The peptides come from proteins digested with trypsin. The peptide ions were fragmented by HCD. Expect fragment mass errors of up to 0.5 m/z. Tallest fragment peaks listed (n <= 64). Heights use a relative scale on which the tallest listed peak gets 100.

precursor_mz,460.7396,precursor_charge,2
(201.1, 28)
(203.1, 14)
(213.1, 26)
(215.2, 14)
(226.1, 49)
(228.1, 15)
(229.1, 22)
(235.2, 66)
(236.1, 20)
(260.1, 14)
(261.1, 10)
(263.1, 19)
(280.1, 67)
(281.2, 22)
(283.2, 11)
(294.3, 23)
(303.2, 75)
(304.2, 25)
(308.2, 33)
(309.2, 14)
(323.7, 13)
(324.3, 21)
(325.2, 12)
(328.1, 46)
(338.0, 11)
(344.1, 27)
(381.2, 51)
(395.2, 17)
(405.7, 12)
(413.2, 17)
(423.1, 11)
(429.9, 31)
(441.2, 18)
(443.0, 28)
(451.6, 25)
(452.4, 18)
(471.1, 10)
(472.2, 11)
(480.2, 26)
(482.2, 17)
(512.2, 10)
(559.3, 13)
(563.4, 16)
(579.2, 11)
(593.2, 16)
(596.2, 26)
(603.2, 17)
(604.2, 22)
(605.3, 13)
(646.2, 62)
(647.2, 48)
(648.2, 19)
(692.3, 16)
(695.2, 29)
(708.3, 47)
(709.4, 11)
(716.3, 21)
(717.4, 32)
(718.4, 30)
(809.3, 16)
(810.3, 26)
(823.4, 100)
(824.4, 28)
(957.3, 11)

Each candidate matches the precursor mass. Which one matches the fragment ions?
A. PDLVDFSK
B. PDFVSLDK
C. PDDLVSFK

Answer: C
Matched b and y ions: 4 for A, 4 for B and 9 for C.

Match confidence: 99%
Fragment annotation: 213.1 is b2; 294.3 is y2; 328.1 is b3; 381.2 is y3; 423.1 is b4-H2O; 441.2 is b4; 451.6 is precursor-H2O^2+; 480.2 is y4; 593.2 is y5; 708.3 is y6; 709.4 is y6 isotope; 823.4 is y7; 824.4 is y7 isotope